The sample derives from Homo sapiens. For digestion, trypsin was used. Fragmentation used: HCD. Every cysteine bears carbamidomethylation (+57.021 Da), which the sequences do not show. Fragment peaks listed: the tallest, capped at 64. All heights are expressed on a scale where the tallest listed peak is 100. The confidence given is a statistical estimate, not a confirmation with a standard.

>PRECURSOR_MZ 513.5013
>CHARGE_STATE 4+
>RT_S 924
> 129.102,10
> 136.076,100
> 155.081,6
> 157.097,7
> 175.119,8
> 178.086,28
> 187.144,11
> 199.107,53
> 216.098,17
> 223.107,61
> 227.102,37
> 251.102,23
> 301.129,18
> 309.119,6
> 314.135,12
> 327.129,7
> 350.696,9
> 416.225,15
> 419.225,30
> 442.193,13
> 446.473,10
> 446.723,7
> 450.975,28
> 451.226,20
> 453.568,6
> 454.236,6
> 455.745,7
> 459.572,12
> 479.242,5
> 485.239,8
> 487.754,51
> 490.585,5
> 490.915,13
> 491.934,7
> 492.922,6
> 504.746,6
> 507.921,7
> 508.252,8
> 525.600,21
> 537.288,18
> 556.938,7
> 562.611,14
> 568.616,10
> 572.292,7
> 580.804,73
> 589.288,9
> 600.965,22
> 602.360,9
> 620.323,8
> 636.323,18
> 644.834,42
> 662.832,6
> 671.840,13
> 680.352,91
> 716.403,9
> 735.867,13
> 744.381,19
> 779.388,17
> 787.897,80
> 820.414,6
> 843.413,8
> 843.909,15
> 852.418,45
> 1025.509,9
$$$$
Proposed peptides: {"YSPESQAQSVHHQRPGSR": 0.99}
PTMs: none
Error: +1.6 ppm
Intensity explained: 79%
Cleavages seen: 13 of 17
Source protein: Nuclear receptor corepressor 1 (NCOR1, O75376)
Protein positions: 2101-2118
Protein's organism: Homo sapiens
Residues the ladder does not order: Y1-S2, Q13-R14, P15-S17
Peak annotations:
136.076 immonium Y
155.081 int(PG)
175.119 y1
199.107 int(PE-CO)
216.098 int(SQ)
223.107 a2
227.102 int(PE)
251.102 b2
314.135 int(SPE)
350.696 y6++
416.225 y4
419.225 y7++
442.193 int(PESQ)
450.975 y16++++
451.226 y16++++ 13C
479.242 y8-NH3++
487.754 y8++
525.600 y14+++
537.288 y9++
568.616 y15+++
572.292 y10-NH3++
580.804 y10++
600.965 y16+++
636.323 y11-NH3++
644.834 y11++
671.840 y12-NH3++
680.352 y12++
735.867 y13-NH3++
744.381 y13++
779.388 y14-NH3++
787.897 y14++
820.414 y7-NH3
843.413 y15-H2O++
843.909 y15-NH3++
852.418 y15++